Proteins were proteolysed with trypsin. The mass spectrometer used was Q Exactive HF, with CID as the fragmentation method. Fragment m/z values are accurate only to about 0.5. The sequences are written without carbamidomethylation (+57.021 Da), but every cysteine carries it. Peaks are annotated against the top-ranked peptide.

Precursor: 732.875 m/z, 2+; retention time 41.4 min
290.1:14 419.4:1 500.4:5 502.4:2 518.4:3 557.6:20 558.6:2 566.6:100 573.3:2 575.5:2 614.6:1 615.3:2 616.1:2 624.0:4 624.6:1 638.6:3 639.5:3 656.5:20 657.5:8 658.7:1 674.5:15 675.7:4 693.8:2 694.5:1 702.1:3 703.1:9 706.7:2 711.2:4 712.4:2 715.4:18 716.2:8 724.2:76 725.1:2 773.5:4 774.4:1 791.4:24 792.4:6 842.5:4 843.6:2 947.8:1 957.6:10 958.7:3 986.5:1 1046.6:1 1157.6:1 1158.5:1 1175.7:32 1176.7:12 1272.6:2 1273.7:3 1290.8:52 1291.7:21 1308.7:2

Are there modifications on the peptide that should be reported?
No modification to report.

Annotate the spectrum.
290.1 y2, 518.4 y4, 674.5 y5, 566.6 y9++, 624.0 y10++, 575.5 b5, 791.4 b7, 1046.6 b9, 1175.7 b10, 1290.8 b11, 500.4 y4-H2O, 656.5 y5-H2O, 773.5 b7-H2O, 1272.6 b11-H2O, 1273.7 b11-NH3, 557.6 y9-H2O++ or b5-H2O, 724.2 p-H2O++, 657.5 y5-H2O iso1, 675.7 y5 iso1, 792.4 b7 iso1, 1176.7 b10 iso1, 1291.7 b11 iso1

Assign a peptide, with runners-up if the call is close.
AFDKLTDRVEDR
ID confidence: high

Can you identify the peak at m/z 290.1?
Identity of m/z 290.1: y2 - the last 2 residues (DR), charge 1+.

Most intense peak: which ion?
The m/z 566.6 peak is y9++, meaning the last 9 residues (KLTDRVEDR), charge 2+.